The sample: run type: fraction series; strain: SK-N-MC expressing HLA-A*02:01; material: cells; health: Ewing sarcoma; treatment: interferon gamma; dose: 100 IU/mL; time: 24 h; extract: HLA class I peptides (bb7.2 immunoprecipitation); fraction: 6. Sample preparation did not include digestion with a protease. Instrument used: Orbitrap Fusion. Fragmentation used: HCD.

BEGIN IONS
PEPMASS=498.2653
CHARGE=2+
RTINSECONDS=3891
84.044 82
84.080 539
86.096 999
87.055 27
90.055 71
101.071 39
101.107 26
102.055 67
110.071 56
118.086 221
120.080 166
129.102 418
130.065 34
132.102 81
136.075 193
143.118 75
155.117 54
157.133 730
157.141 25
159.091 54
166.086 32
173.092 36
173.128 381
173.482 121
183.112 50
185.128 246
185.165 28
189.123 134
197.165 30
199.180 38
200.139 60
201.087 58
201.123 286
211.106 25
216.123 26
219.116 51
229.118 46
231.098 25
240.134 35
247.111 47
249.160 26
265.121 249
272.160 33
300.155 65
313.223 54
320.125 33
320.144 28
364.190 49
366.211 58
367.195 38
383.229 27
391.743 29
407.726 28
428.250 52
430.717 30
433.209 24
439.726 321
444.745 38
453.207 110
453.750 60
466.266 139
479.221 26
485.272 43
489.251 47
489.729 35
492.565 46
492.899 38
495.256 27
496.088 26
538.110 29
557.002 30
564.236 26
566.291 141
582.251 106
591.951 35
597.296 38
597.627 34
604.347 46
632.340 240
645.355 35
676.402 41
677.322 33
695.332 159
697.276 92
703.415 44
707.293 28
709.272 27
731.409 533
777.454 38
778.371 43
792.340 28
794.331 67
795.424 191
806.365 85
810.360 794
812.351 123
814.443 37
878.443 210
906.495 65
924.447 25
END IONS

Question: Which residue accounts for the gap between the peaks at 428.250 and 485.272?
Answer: It works out to 57.022, which fits glycine (G) (residue mass 57.021).

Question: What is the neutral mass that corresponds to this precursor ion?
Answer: 994.516 Da, from (m/z − 1.00728) × 2.

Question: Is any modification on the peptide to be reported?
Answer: Yes. Present: oxidation on M8.

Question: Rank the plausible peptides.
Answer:
1. KALDGFVM(+15.99)V (99%)

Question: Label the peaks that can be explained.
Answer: 84.080 imm(K-NH3), 86.096 imm(L/I), 101.107 a1, 118.086 y1, 120.080 imm(F), 183.112 b2-NH3, 200.139 b2, 201.123 y2-CH4SO, 247.111 y2-H2O, 265.121 y2, 300.155 int(ALD), 313.223 b3, 320.125 int(DGF), 364.190 y3, 366.211 b7²⁺, 428.250 b4, 430.717 b8-H2O²⁺, 433.209 int(LDGF), 439.726 b8²⁺, 466.266 precursor-CH4SO²⁺, 485.272 b5, 604.347 a6, 632.340 b6, 703.415 a7, 731.409 b7, 814.443 b8-CH4SO, 878.443 b8